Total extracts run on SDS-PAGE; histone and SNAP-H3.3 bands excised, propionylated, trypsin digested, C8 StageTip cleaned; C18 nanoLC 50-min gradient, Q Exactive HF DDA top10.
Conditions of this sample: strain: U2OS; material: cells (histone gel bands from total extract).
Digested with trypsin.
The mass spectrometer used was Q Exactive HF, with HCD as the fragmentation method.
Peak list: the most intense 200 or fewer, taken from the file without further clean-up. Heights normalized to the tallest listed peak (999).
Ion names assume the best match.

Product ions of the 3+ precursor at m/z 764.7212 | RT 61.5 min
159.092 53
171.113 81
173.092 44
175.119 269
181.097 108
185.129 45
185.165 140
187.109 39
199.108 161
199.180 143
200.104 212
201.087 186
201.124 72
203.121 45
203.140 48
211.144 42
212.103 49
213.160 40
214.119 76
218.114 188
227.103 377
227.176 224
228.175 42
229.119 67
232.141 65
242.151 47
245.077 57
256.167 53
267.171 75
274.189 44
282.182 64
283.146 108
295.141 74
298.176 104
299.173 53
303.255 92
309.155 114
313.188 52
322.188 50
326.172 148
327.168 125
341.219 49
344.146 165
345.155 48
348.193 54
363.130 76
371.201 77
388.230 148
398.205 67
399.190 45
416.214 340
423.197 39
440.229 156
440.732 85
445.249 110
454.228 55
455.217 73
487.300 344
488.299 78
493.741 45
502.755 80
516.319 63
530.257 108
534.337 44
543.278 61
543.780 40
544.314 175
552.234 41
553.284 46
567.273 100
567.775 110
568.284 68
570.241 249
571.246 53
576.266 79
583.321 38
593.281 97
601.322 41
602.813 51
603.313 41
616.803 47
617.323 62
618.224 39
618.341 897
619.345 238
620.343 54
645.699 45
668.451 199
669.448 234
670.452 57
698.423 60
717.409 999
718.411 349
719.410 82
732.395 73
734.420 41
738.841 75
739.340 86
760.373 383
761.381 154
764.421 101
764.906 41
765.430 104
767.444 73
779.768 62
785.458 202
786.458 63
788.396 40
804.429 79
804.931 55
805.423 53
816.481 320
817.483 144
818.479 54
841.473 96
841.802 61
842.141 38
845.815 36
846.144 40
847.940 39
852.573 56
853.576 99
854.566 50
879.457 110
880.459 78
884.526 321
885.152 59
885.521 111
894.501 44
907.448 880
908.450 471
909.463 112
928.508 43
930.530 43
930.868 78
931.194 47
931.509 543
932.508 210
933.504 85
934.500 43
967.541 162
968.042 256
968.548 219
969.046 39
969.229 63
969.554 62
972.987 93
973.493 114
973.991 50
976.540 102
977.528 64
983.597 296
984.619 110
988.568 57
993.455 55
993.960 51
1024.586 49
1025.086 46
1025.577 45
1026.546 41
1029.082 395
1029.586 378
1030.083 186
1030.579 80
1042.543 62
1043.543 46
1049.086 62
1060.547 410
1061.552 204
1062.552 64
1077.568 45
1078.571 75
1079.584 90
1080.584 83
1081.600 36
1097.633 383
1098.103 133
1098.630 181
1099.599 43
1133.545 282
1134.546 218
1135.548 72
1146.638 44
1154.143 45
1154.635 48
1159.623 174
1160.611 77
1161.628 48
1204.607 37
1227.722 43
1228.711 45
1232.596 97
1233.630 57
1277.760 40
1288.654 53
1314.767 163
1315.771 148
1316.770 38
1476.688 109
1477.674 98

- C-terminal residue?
  R = arginine.

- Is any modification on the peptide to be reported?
  Yes: propionylation on K5.

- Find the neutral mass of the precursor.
  In daltons, 2291.142, from (m/z − 1.00728) × 3.

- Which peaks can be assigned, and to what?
  y1 +R at 175.12; y2 +V at 274.19; y3 +N at 388.23; y4 +V at 487.30; y5 +M at 618.34; y6 +V at 717.41; y7 +V at 816.48; y8 +D at 931.51; y9 +E at 1060.55; y10 +V at 1159.62; y11 +E at 1288.65; b4 at 576.27; b5 +K(+56.03) at 760.37; b6 +F at 907.45; b6++ at 454.23; b7++ +P at 502.76; b8 +E at 1133.55; b8++ at 567.27; b9 +V at 1232.60; b9++ at 616.80; b11 +ED at 1476.69; b11++ at 738.84; y3-NH3 at 371.20; y5-NH3 at 601.32; y9-H2O at 1042.54; b7-H2O++ at 493.74; a2 at 283.15; a6 at 879.46; int PE-CO at 199.11; int EV-CO at 201.12; int VN at 214.12; int PE at 227.10; int EV at 229.12; int ED at 245.08; int VNV at 313.19; int HK(+56.03) at 322.19; int PEV at 326.17; int VED at 344.15; int PEVE at 455.22; int PEVED at 570.24; y4 13C at 488.30; b8++ 13C at 567.78; int PEVED 13C at 571.25; y5 13C at 619.35; y5 13C2 at 620.34; y6 13C at 718.41; y6 13C2 at 719.41; b11++ 13C at 739.34; b5 13C at 761.38; y7 13C at 817.48; y7 13C2 at 818.48; a6 13C at 880.46; b6 13C at 908.45; y8 13C at 932.51; y8 13C2 at 933.50; y8 13C3 at 934.50; y9-H2O 13C at 1043.54; y9 13C at 1061.55; y9 13C2 at 1062.55; b8 13C at 1134.55; b8 13C2 at 1135.55

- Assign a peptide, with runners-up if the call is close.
  FYQHK(+56.03)FPEVEDVVMVNVR
Posterior probability: 90%

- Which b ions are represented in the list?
  b4, b5, b6, b7, b8, b9 and b11.